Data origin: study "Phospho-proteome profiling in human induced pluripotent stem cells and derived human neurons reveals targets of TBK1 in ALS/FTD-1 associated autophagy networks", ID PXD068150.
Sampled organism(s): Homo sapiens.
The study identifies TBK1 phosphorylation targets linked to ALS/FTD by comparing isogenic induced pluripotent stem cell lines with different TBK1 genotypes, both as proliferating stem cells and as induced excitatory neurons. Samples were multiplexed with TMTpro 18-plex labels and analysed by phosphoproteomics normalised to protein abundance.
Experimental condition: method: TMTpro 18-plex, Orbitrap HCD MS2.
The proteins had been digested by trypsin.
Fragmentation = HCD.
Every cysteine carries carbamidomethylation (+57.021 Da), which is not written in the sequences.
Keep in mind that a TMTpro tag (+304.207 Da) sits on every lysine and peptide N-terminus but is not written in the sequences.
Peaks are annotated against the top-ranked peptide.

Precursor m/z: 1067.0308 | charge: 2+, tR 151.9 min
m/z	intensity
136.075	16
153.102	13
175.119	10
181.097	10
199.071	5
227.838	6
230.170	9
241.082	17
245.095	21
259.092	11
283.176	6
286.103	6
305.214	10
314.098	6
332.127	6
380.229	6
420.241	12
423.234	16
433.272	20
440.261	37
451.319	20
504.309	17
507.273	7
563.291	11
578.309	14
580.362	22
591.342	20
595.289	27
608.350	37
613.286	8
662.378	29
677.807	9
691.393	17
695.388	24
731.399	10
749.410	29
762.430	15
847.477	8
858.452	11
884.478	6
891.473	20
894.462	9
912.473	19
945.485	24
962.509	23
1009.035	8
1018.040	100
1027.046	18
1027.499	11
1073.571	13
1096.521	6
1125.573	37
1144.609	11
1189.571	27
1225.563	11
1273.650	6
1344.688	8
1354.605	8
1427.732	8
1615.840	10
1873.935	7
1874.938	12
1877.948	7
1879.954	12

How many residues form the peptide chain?
Residue count: 18.

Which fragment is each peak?
* 175.119 = y1
* 440.261 = y4
* 608.350 = y6
* 420.241 = b1
* 507.273 = b2
* 578.309 = b3
* 691.393 = b4
* 762.430 = b5
* 891.473 = b6
* 962.509 = b7
* 423.234 = y4-NH3
* 847.477 = y9-H3PO4
* 1073.571 = y11-H3PO4
* 1144.609 = y12-H3PO4
* 1225.563 = y12-NH3
* 613.286 = y12-NH3(2+)
* 1273.650 = y13-H3PO4
* 1354.605 = y13-NH3
* 677.807 = y13-NH3(2+)
* 1344.688 = y14-H3PO4
* 1615.840 = y17-H3PO4
* 1427.732 = b12-H3PO4
* 1018.040 = p-H3PO4(2+)
* 305.214 = whole tag

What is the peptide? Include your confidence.
1. DSALAEAPEGLS[Phospho]PAPPAR [very strong]